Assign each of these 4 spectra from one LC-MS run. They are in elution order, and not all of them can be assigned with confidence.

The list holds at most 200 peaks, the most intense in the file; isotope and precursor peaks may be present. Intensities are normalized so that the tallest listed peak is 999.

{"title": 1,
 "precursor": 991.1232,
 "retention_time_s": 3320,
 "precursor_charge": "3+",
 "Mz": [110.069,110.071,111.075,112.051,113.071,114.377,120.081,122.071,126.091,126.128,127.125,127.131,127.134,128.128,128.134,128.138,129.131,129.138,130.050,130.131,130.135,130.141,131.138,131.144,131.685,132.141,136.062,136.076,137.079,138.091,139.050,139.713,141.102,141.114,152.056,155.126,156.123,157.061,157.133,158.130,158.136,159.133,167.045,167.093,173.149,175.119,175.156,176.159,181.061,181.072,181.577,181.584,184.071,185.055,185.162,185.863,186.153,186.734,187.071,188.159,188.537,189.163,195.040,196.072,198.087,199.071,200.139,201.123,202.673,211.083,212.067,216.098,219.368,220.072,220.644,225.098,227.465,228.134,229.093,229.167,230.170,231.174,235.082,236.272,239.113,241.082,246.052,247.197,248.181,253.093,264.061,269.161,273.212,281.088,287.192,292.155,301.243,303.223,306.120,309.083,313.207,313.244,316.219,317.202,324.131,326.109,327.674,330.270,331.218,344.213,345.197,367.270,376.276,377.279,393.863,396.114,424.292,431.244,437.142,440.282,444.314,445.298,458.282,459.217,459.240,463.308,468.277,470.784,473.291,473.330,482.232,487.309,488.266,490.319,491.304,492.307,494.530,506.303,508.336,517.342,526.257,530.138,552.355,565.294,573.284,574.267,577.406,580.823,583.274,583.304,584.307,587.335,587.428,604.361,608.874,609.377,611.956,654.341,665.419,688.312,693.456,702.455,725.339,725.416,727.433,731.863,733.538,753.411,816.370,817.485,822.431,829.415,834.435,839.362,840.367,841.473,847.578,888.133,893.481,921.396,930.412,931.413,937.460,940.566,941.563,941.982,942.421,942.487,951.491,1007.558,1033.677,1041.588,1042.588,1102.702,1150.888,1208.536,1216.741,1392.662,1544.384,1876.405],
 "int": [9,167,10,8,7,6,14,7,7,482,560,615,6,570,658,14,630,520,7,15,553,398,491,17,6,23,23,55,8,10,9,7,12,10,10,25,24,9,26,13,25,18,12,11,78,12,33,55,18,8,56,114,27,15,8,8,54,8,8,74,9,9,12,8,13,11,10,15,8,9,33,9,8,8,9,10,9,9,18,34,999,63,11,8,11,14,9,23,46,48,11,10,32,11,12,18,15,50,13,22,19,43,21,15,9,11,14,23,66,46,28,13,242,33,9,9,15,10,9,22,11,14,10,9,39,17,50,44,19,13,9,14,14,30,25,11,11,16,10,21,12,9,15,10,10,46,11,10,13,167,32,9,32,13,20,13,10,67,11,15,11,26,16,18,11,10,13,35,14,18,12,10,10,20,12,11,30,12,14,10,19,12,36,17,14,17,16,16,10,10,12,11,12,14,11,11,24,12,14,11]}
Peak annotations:
376.276,y1
733.538,y2
367.270,y2(2+)
847.578,y3
424.292,y3(2+)
1033.677,y5
517.342,y5(2+)
331.218,b1
468.277,b2
583.304,b3
292.155,b3(2+)
654.341,b4
327.674,b4(2+)
753.411,b5
508.336,y5-H2O(2+)
1102.702,y6-H3PO4
1216.741,y7-H3PO4
608.874,y7-H3PO4(2+)
665.419,y8-H3PO4(2+)
565.294,b3-H2O
822.431,b6-H3PO4
937.460,b7-H3PO4
526.257,b8-H3PO4(2+)
583.274,b9-H3PO4(2+)
303.223,a1
440.282,a2
725.416,a5
324.131,int HDA
110.071,imm H
230.170,whole tag
126.128,tag reporter
127.125,tag reporter
127.131,tag reporter
127.134,tag reporter
128.128,tag reporter
128.134,tag reporter
128.138,tag reporter
129.131,tag reporter
129.138,tag reporter
130.131,tag reporter
130.135,tag reporter
130.141,tag reporter
131.138,tag reporter
131.144,tag reporter
111.075,imm H+i
132.141,tag reporter+i
231.174,whole tag+i
377.279,y1+i
584.307,b3+i
609.377,y7-H3PO4(2+)+i
Proposed peptide: [+229.1629]-THDAVS[+79.9663]DNNNS[+79.9663]INS[+79.9663]SVNK[+229.1629]K[+229.1629] (confidence 95%)

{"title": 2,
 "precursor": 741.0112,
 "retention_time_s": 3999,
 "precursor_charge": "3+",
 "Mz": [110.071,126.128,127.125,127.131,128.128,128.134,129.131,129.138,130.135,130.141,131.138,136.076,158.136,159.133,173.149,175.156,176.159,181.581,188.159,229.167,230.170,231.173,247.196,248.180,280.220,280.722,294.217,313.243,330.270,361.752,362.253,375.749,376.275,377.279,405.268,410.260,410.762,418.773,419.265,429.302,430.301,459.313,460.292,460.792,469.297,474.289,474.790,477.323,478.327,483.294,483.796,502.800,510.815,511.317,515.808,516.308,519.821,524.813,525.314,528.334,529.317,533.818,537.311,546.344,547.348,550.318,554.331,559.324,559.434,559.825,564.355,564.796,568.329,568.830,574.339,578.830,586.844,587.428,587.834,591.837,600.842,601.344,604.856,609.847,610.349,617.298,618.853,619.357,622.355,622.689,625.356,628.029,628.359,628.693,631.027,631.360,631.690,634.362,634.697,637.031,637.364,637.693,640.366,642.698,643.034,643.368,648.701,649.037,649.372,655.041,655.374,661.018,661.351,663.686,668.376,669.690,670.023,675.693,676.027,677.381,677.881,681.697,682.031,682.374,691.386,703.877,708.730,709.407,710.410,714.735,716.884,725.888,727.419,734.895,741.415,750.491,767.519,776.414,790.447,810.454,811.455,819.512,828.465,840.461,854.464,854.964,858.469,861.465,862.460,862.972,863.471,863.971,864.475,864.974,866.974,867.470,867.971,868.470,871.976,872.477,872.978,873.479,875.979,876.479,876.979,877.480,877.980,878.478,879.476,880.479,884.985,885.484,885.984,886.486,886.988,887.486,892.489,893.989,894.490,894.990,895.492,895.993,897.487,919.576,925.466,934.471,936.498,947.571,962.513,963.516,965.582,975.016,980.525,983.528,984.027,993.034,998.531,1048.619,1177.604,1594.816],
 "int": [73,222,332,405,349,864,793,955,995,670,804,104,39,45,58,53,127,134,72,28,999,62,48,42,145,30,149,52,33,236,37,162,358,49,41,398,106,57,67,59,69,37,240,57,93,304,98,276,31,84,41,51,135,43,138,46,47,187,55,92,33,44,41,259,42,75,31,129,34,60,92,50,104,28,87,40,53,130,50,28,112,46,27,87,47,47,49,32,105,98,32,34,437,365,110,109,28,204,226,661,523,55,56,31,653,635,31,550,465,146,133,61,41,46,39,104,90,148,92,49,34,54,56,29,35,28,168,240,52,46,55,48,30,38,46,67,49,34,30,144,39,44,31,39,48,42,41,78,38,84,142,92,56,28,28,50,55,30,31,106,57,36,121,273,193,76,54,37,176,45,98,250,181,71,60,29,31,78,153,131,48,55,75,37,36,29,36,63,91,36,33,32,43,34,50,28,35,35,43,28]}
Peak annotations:
376.275,y1
477.323,y2
587.428,b1
294.217,b1(2+)
750.491,b2
375.749,b2(2+)
459.313,y2-H2O
460.292,y2-NH3
546.344,y3-H3PO4
709.407,y4-H3PO4
810.454,y5-H3PO4
897.487,y6-H3PO4
819.512,b3-H3PO4
410.260,b3-H3PO4(2+)
947.571,b4-H3PO4
474.289,b4-H3PO4(2+)
564.796,b5-H3PO4(2+)
559.434,a1
136.076,imm Y
230.170,whole tag
126.128,tag reporter
127.125,tag reporter
127.131,tag reporter
128.128,tag reporter
128.134,tag reporter
129.131,tag reporter
129.138,tag reporter
130.135,tag reporter
130.141,tag reporter
131.138,tag reporter
231.173,whole tag+i
377.279,y1+i
410.762,b3-H3PO4(2+)+i
474.790,b4-H3PO4(2+)+i
478.327,y2+i
547.348,y3-H3PO4+i
710.410,y4-H3PO4+i
811.455,y5-H3PO4+i
Proposed peptide: [+229.1629]-K[+229.1629]YS[+79.9663]QT[+79.9663]STYS[+79.9663]TK[+229.1629] (confidence 70%) / [+229.1629]-K[+229.1629]YS[+79.9663]QT[+79.9663]ST[+79.9663]YSTK[+229.1629] (confidence 15%)
The peaks do not settle the modification site.

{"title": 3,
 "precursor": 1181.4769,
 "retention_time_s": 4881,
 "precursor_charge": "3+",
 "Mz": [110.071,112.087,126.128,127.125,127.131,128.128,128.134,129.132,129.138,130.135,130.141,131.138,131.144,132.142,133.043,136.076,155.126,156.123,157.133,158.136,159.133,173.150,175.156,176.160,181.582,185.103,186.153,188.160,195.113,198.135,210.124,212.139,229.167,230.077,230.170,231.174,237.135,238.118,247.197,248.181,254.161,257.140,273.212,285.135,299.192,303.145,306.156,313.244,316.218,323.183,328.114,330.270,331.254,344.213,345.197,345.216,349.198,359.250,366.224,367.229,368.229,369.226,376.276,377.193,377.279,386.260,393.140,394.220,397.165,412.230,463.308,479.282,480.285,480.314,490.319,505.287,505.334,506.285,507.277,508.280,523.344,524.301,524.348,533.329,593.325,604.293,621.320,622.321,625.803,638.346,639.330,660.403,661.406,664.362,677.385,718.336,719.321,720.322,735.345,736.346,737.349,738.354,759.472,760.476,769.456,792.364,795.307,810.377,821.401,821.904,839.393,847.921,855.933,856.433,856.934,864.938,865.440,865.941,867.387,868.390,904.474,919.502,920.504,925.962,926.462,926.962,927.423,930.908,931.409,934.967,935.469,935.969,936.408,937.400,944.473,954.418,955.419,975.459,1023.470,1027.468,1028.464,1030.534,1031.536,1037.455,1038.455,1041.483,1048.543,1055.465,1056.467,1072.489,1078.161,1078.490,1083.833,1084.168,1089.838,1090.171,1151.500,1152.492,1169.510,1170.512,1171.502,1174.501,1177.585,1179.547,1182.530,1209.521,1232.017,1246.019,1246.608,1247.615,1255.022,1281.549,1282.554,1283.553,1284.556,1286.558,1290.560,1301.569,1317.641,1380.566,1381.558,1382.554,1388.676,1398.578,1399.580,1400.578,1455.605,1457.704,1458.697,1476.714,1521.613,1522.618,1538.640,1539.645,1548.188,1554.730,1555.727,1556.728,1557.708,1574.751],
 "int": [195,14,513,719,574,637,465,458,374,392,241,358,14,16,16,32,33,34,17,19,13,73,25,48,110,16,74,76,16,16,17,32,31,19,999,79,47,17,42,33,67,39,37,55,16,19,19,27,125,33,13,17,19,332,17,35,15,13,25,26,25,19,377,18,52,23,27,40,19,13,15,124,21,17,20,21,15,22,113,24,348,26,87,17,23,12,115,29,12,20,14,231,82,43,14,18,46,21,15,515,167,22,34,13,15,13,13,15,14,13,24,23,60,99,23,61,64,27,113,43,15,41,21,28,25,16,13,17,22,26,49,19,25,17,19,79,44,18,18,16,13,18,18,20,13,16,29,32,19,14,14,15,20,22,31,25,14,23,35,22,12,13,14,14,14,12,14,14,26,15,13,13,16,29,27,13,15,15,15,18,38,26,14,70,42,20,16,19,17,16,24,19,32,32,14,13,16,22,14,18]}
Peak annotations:
376.276,y1
523.344,y2
660.403,y3
759.472,y4
919.502,y5
1048.543,y6
1177.585,y7
344.213,b1
507.277,b2
621.320,b3
736.346,b4
867.387,b5
954.418,b6
1055.465,b7
1169.510,b8
1283.553,b9
1398.578,b10
1455.605,b11
359.250,y1-NH3
505.334,y2-H2O
1030.534,y6-H2O
1246.608,y8-H3PO4
1317.641,y9-H3PO4
1388.676,y10-H3PO4
1246.019,y19-H3PO4(2+)
604.293,b3-NH3
718.336,b4-H2O
719.321,b4-NH3
936.408,b6-H2O
1037.455,b7-H2O
1151.500,b8-H2O
1152.492,b8-NH3
1380.566,b10-H2O
1381.558,b10-NH3
1538.640,b12-H3PO4
316.218,a1
479.282,a2
593.325,a3
839.393,a5
1027.468,a7
230.077,int ND
237.135,int VH
254.161,int PR
257.140,int HF-CO
285.135,int HF
393.140,int YND
397.165,int C[+57.0215]VH
110.071,imm H
112.087,imm R-NH3
133.043,imm C(cam)
136.076,imm Y
230.170,whole tag
126.128,tag reporter
127.125,tag reporter
127.131,tag reporter
128.128,tag reporter
128.134,tag reporter
129.132,tag reporter
129.138,tag reporter
130.135,tag reporter
130.141,tag reporter
131.138,tag reporter
131.144,tag reporter
132.142,tag reporter+i
231.174,whole tag+i
345.216,b1+i
377.279,y1+i
480.285,a2+i
508.280,b2+i
524.348,y2+i
622.321,b3+i
661.406,y3+i
720.322,b4-NH3+i
737.349,b4+i
738.354,b4+2i
760.476,y4+i
868.390,b5+i
920.504,y5+i
955.419,b6+i
1028.464,a7+i
1031.536,y6-H2O+i
1038.455,b7-H2O+i
1056.467,b7+i
1170.512,b8+i
1247.615,y8-H3PO4+i
1284.556,b9+i
1382.554,b10-NH3+i
1399.580,b10+i
1400.578,b10+2i
1539.645,b12-H3PO4+i
Proposed peptide: [+229.1629]-NYNDMSTNNDGT[+79.9663]PRS[+79.9663]AAS[+79.9663]EEC[+57.0215]VHFK[+229.1629] (confidence 90%)

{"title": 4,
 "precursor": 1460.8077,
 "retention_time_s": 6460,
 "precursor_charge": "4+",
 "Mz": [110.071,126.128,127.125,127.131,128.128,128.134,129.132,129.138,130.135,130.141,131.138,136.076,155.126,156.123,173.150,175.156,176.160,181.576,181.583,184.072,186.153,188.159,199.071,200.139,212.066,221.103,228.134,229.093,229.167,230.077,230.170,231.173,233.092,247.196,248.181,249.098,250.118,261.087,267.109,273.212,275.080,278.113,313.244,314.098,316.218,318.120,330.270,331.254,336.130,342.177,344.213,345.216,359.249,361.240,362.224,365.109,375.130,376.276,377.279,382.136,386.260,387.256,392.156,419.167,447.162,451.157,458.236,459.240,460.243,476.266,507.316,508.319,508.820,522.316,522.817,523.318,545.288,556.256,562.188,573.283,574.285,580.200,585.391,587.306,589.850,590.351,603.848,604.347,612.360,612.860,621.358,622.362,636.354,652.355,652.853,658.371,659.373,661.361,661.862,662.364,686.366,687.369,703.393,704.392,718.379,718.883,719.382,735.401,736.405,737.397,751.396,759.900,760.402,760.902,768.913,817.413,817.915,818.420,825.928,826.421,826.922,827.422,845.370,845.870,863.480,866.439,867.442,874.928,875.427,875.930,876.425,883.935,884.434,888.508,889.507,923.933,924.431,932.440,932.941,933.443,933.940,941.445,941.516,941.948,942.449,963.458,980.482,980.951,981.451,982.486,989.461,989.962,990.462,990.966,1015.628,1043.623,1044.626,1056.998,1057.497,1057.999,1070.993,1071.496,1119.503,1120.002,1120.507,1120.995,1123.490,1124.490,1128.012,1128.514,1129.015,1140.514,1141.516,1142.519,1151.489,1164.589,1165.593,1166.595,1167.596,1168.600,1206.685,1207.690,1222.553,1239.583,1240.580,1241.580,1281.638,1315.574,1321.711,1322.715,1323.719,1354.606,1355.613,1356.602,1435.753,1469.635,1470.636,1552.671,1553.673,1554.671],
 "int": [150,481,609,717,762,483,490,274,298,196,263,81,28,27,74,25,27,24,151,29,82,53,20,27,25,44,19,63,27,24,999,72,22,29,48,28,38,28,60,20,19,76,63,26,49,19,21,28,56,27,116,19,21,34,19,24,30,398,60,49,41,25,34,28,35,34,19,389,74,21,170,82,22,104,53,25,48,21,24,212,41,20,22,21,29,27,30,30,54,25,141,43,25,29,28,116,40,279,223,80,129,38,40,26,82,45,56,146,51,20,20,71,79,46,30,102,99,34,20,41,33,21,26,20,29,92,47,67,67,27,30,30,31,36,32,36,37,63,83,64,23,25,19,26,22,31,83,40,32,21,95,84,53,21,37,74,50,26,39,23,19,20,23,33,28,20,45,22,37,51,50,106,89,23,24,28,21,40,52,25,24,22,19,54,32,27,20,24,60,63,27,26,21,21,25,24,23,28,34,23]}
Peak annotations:
376.276,y1
507.316,y2
621.358,y3
735.401,y4
866.439,y5
980.482,y6
1140.514,y7
1239.583,y8
1354.606,y9
1469.635,y10
344.213,b1
459.240,b2
573.283,b3
686.366,b4
1043.623,b5
522.316,b5(2+)
1206.685,b6
603.848,b6(2+)
1321.711,b7
661.361,b7(2+)
1435.753,b8
718.379,b8(2+)
359.249,y1-NH3
963.458,y6-NH3
1123.490,y7-NH3
1222.553,y8-NH3
1552.671,y11-CH4SO
556.256,b3-NH3
652.355,b7-H2O(2+)
759.900,b9-H3PO4(2+)
817.413,b10-H3PO4(2+)
874.928,b11-H3PO4(2+)
932.440,b12-H3PO4(2+)
989.461,b13-H3PO4(2+)
1070.993,b14-H3PO4(2+)
1128.012,b15-H3PO4(2+)
316.218,a1
545.288,a3
658.371,a4
1015.628,a5
200.139,int NI-CO
228.134,int NI
229.093,int NN
230.077,int DN
249.098,int EH-H2O
250.118,int NY-CO
267.109,int EH
275.080,int C[+57.0215]N
278.113,int NY
342.177,int NNI
375.130,int DVC[+57.0215]
392.156,int NYN
585.391,int NIK[+229.1629]
636.354,int K[+229.1629]YD
110.071,imm H
136.076,imm Y
230.170,whole tag
126.128,tag reporter
127.125,tag reporter
127.131,tag reporter
128.128,tag reporter
128.134,tag reporter
129.132,tag reporter
129.138,tag reporter
130.135,tag reporter
130.141,tag reporter
131.138,tag reporter
231.173,whole tag+i
345.216,b1+i
377.279,y1+i
460.243,b2+i
508.319,y2+i
522.817,b5(2+)+i
523.318,b5(2+)+2i
574.285,b3+i
604.347,b6(2+)+i
622.362,y3+i
652.853,b7-H2O(2+)+i
659.373,a4+i
661.862,b7(2+)+i
662.364,b7(2+)+2i
687.369,b4+i
718.883,b8(2+)+i
719.382,b8(2+)+2i
736.405,y4+i
760.402,b9-H3PO4(2+)+i
760.902,b9-H3PO4(2+)+2i
817.915,b10-H3PO4(2+)+i
818.420,b10-H3PO4(2+)+2i
867.442,y5+i
875.427,b11-H3PO4(2+)+i
875.930,b11-H3PO4(2+)+2i
876.425,b11-H3PO4(2+)+3i
932.941,b12-H3PO4(2+)+i
933.443,b12-H3PO4(2+)+2i
933.940,b12-H3PO4(2+)+3i
989.962,b13-H3PO4(2+)+i
990.462,b13-H3PO4(2+)+2i
990.966,b13-H3PO4(2+)+3i
1044.626,b5+i
1071.496,b14-H3PO4(2+)+i
1124.490,y7-NH3+i
1128.514,b15-H3PO4(2+)+i
1129.015,b15-H3PO4(2+)+2i
1141.516,y7+i
1142.519,y7+2i
1207.690,b6+i
1240.580,y8+i
1241.580,y8+2i
1322.715,b7+i
1323.719,b7+2i
1355.613,y9+i
1470.636,y10+i
1553.673,y11-CH4SO+i
1554.671,y11-CH4SO+2i
Proposed peptide: [+229.1629]-NDNIK[+229.1629]YDNT[+79.9663]DDDNYNYNNINNT[+79.9663]S[+79.9663]NDES[+79.9663]EHM[+15.9949]DDVC[+57.0215]NMNNMK[+229.1629] (confidence 30%) / [+229.1629]-NDNIK[+229.1629]YDNT[+79.9663]DDDNYNY[+79.9663]NNINNTS[+79.9663]NDES[+79.9663]EHM[+15.9949]DDVC[+57.0215]NMNNMK[+229.1629] (confidence 20%) / [+229.1629]-NDNIK[+229.1629]YDNT[+79.9663]DDDNYNY[+79.9663]NNINNT[+79.9663]SNDES[+79.9663]EHM[+15.9949]DDVC[+57.0215]NMNNMK[+229.1629] (confidence 15%) / [+229.1629]-NDNIK[+229.1629]YDNT[+79.9663]DDDNYNY[+79.9663]NNINNT[+79.9663]S[+79.9663]NDESEHM[+15.9949]DDVC[+57.0215]NMNNMK[+229.1629] (confidence 15%)
The peaks do not settle the modification site.

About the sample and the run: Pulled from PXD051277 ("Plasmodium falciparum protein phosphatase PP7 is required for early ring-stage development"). Organism of origin: Plasmodium falciparum 3D7. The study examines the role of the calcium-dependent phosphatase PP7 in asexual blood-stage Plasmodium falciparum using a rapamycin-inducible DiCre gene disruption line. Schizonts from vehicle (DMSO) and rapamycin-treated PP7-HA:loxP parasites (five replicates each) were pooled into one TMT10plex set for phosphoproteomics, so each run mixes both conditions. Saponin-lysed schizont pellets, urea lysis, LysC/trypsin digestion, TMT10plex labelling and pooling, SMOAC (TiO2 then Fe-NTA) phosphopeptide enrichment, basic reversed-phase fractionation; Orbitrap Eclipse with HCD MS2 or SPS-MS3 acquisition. Sample conditions: strain: 3D7 DiCre PP7-HA:loxP; material: schizonts (saponin-lysed parasite pellet); medium: RPMI 1640 with Albumax II in human erythrocytes; extract: SMOAC phosphopeptide enrichment, basic reversed-phase fractionation; tmt channels: vehicle (DMSO) vs rapamycin-induced PP7 disruption, 5 each; fraction: fraction 4. The protein sample was treated with trypsin for digestion. Recorded with HCD fragmentation (instrument: Orbitrap Eclipse).